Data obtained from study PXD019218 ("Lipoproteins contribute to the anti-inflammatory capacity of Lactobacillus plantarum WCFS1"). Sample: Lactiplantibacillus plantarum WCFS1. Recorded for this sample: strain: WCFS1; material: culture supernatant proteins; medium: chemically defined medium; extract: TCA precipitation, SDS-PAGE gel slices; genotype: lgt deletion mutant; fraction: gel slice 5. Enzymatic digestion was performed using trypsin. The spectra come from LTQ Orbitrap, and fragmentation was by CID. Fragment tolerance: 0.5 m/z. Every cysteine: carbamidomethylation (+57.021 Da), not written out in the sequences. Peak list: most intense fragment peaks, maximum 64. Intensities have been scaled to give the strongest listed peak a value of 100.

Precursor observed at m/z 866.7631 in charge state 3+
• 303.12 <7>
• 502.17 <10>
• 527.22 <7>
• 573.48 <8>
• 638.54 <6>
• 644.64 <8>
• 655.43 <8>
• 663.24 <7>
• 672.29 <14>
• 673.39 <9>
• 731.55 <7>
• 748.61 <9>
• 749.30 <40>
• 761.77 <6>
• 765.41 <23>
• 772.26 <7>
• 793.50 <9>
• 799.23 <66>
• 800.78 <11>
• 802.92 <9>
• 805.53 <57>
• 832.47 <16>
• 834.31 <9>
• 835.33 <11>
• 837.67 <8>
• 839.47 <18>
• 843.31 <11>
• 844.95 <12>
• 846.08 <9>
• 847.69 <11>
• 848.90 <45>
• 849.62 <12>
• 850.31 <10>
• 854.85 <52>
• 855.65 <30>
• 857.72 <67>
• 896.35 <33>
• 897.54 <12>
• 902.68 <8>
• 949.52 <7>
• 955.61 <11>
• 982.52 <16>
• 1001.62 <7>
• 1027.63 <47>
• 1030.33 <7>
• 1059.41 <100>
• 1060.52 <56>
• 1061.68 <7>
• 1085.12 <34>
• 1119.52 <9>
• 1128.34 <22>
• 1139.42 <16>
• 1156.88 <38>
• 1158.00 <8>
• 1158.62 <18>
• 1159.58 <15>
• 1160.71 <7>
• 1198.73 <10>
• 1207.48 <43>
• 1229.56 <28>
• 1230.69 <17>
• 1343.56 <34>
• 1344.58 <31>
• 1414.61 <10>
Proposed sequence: ALTGSDGSTVTM(+15.99)GSTSKVGLQVSDQR - strong
Modified residues: oxidation on M12; Molecular formula: C104H180N32O43S; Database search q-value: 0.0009; Organism: Lactiplantibacillus plantarum; Neutral mass: 2597.267 Da; Residues the ladder does not order: G4-S5, G7-S8, T9-M12, G13-K17, G19-D24, Q25-R26
Peak labels:
y2: 303.12
b6-H2O: 527.22
y14++: 731.55
b9-H2O: 772.26
b17++: 799.23
y25+++: 843.31
b18++: 848.90
y8: 902.68
y18++: 955.61
y9: 1001.62
y20++: 1027.63
y21++: 1085.12
b12-H2O or y22-H2O++: 1119.52
y23++: 1156.88
y11-H2O or y24-H2O++: 1198.73
y24++: 1207.48